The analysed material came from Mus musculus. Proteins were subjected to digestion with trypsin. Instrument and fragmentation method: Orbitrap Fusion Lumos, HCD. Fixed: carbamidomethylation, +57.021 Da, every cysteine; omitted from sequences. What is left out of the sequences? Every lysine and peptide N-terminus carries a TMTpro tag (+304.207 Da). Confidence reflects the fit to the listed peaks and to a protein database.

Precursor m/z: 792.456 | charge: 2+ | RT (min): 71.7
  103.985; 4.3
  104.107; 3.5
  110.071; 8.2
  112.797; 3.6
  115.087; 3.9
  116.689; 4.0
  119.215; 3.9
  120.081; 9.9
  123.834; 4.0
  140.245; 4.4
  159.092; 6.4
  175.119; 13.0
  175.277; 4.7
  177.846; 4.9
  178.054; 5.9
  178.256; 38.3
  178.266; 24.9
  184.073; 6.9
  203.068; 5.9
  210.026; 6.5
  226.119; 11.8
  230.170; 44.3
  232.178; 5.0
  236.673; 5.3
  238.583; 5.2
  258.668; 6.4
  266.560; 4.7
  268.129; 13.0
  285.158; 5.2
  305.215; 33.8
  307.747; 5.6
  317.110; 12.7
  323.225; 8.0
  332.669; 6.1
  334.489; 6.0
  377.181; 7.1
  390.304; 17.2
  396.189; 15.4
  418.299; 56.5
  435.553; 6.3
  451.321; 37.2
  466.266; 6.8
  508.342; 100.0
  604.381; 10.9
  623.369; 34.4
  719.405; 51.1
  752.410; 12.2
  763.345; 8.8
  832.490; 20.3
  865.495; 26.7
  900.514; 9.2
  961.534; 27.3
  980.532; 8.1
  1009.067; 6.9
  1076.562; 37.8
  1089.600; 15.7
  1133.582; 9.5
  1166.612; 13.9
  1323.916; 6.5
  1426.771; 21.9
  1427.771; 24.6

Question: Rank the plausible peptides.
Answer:
- LWDLEN(+0.98)GK (0.99)

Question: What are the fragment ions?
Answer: immonium W (159.092); intact tag (305.215); a1 (390.304); b1 (418.299); y1 (451.321); y2 (508.342); b2 (604.381); y3 (623.369); b3 (719.405); y4 (752.410); b4 (832.490); y5 (865.495); b5 (961.534); y6 (980.532); b6 (1076.562); b7 (1133.582); y7 (1166.612)

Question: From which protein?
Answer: Superkiller complex protein 8 (Skic8, Q9ERF3), residues 90 to 97.